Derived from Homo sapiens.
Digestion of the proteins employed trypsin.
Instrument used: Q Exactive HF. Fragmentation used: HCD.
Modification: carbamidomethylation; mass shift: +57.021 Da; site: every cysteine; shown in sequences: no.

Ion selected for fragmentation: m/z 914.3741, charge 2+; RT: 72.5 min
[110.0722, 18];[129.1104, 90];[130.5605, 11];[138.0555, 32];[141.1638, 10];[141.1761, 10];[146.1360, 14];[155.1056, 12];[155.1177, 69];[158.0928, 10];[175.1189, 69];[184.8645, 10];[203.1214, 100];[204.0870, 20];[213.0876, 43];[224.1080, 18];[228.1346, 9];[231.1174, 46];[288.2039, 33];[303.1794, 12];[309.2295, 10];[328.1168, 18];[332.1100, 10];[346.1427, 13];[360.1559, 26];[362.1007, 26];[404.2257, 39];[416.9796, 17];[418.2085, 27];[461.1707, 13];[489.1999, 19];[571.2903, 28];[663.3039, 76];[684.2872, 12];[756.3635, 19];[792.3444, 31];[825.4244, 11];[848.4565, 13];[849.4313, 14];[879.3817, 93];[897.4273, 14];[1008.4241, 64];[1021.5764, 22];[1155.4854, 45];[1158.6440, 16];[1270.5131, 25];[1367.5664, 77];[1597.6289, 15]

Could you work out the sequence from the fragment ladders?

Precursor neutral mass is 1826.734 Da (m/z 914.3741, charge state 2+).

The y series is read from the C-terminus and starts from water plus a proton (19.018):
y1 175.1189: +156.1011 = R
y2 303.1794: +128.0605 = Q
y3 404.2257: +101.0463 = T
y? 663.3039: +259.0782 = residues left unassigned
y? 792.3444: +129.0405 = E
y? 879.3817: +87.0373 = S
y? 1008.4241: +129.0424 = E
y? 1155.4854: +147.0613 = F
y? 1270.5131: +115.0277 = D
y? 1367.5664: +97.0533 = P
y? 1597.6289: +230.0625 = a mass that would fit D + D
Final y -> MH+: 230.11 = tentatively M + V, order unknown

The b ladder begins at 1.007 (a proton) and is read from the N-terminus:
b2 231.1174: +230.1101 = tentatively E + T, or M + V, order unknown
b3 346.1427: +115.0253 = D
b4 461.1707: +115.0280 = D

Combined: [230.1101 Da]DDPDFESE[259.0782 Da]TQR. These steps give only the mass of each gap.

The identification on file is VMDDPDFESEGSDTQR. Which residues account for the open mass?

VM weighs 230.109, for the gap of 230.1101.
GSD weighs 259.080, for the gap of 259.0782.
The whole peptide comes to 1826.726 Da, against 1826.734 measured.

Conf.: 99%
Fragment matches: y1-NH3 at 158.0928; y1 at 175.1189; a2 at 203.1214; internal DP at 213.0876; b2 at 231.1174; y2 at 303.1794; b3 at 346.1427; internal PDF at 360.1559; internal MDD at 362.1007; y3 at 404.2257; b4 at 461.1707; internal PDFE at 489.1999; y6 at 663.3039; y12++ at 684.2872; y7 at 792.3444; y8 at 879.3817; y9 at 1008.4241; y10 at 1155.4854; y11 at 1270.5131; y12 at 1367.5664; y14 at 1597.6289